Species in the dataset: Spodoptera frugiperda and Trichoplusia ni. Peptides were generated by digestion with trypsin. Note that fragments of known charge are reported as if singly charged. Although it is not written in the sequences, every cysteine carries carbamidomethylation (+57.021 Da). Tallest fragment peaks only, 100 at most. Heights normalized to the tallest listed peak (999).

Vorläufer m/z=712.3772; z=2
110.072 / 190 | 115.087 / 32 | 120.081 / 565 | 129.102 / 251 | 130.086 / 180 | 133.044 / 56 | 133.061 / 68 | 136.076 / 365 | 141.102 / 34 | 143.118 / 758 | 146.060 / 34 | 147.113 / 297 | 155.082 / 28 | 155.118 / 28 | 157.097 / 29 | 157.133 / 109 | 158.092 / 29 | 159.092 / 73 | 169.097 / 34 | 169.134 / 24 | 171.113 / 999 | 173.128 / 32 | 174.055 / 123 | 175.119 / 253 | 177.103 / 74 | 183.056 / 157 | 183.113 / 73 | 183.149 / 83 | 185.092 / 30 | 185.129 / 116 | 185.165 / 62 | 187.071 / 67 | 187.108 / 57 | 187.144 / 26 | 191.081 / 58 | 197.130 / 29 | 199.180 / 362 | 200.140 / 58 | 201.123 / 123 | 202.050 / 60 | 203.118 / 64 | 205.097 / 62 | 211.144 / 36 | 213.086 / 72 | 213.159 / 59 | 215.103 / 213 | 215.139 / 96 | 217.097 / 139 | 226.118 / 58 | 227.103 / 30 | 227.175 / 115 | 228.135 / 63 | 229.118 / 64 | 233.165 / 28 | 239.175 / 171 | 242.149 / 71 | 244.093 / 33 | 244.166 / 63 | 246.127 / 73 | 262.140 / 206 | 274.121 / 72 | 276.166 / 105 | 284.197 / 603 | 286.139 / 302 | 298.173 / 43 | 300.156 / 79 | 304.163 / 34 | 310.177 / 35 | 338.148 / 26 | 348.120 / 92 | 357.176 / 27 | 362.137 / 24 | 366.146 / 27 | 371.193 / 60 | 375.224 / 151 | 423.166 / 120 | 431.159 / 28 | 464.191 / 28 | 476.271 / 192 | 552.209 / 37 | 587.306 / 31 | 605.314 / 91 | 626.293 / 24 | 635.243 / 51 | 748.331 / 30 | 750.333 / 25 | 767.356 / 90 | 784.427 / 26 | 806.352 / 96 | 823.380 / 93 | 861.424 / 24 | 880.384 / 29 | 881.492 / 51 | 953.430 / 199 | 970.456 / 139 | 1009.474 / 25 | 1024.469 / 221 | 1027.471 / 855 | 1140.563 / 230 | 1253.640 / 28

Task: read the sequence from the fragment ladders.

Taking the precursor at m/z 712.3772 with its charge of 2+, we get a neutral mass of 1422.740 Da.

Beginning at water plus a proton (19.018), read the y ions from the C-terminus:
y1 147.113: +128.095 = K
y2 262.140: +115.027 = D
y3 375.224: +113.084 = L/I
y4 476.271: +101.047 = T
y5 605.314: +129.043 = E
y(n) 823.380: +218.066 = maybe A + M(+15.99), or M + S; order not shown
y(n) 970.456: +147.076 = F
y(n) 1027.471: +57.015 = G
y(n) 1140.563: +113.092 = L/I
y(n) 1253.640: +113.077 = L/I
What remains between the final y ion and the whole peptide (MH+)? 170.11 = maybe A + V, or G + L/I; order not shown

Starting from a proton (1.007), the b series reads from the N-terminus:
b2 171.113: +170.106 = maybe A + V, or G + L/I; order not shown
b3 284.197: +113.084 = L/I

These singly charged ions give only part of the sequence: [170.106 Da]LLGF[218.066 Da]ETLDK. Mass does not tell L from I, so L stands for either.

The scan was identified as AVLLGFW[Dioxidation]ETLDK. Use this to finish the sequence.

AV weighs 170.106, for the gap of 170.106.
W[Dioxidation] weighs 218.069, for the gap of 218.066.
The whole peptide comes to 1422.739 Da, against 1422.740 measured.

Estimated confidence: fairly high
Peaks accounted for: 120.081 [imm F]; 129.102 [y1-H2O]; 130.086 [y1-NH3]; 143.118 [a2]; 147.113 [y1]; 159.092 [imm W]; 171.113 [b2]; 177.103 [internal GF-CO]; 185.165 [internal VL-CO]; 187.144 [internal TL-CO]; 197.130 [internal TL-H2O]; 199.180 [internal LL-CO]; 201.123 [internal LD-CO]; 205.097 [internal GF]; 213.159 [internal VL]; 215.139 [internal TL]; 227.175 [internal LL]; 229.118 [internal LD]; 262.140 [y2]; 284.197 [b3]; 338.148 [internal FW[Dioxidation]-CO]; 348.120 [internal W[Dioxidation]E]; 366.146 [internal FW[Dioxidation]]; 375.224 [y3]; 423.166 [internal GFW[Dioxidation]]; 476.271 [y4]; 552.209 [internal GFW[Dioxidation]E]; 587.306 [y5-H2O]; 605.314 [y5]; 806.352 [y6-NH3]; 823.380 [y6]; 953.430 [y7-NH3]; 970.456 [y7]; 1027.471 [y8]; 1140.563 [y9]; 1253.640 [y10]